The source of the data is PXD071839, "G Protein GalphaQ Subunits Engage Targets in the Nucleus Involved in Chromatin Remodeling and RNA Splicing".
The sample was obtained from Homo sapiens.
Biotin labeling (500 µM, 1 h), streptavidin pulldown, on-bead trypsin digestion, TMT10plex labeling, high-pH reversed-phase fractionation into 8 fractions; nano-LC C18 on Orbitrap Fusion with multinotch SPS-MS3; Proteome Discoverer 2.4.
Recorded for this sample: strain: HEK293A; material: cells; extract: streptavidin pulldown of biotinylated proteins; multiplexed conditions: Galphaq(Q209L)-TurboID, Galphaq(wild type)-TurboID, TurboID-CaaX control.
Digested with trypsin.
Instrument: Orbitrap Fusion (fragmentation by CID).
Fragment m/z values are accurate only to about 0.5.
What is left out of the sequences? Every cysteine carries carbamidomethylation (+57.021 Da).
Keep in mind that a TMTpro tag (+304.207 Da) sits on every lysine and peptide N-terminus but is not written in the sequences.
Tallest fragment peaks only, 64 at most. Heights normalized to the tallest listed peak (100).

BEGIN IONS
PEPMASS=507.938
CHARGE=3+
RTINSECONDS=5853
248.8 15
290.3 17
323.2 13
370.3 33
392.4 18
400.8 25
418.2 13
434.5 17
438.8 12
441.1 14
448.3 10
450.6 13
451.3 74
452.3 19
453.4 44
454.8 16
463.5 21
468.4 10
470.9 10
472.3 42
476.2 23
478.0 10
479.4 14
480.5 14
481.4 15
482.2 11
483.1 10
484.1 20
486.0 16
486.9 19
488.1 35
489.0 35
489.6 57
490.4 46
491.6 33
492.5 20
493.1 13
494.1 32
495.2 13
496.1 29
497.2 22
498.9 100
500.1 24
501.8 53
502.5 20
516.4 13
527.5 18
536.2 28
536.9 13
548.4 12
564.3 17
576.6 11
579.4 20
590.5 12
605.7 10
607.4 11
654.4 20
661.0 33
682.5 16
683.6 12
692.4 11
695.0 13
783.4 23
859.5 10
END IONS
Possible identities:
1. AFMECQK, high, 95%
Modifications: only the fixed ones
Matched intensity: 20%
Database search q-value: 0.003
Source protein: General transcription factor 3C polypeptide 1 (GTF3C1, Q12789)
Location: 1467-1473
Organism: Homo sapiens
Fragment matches:
ion	m/z
y3^2	370.3
b4^2	392.4
y1	451.3
y1 M+1	452.3
b5^2	472.3
b6^2	536.2
y2	579.4
b3	654.4
b4	783.4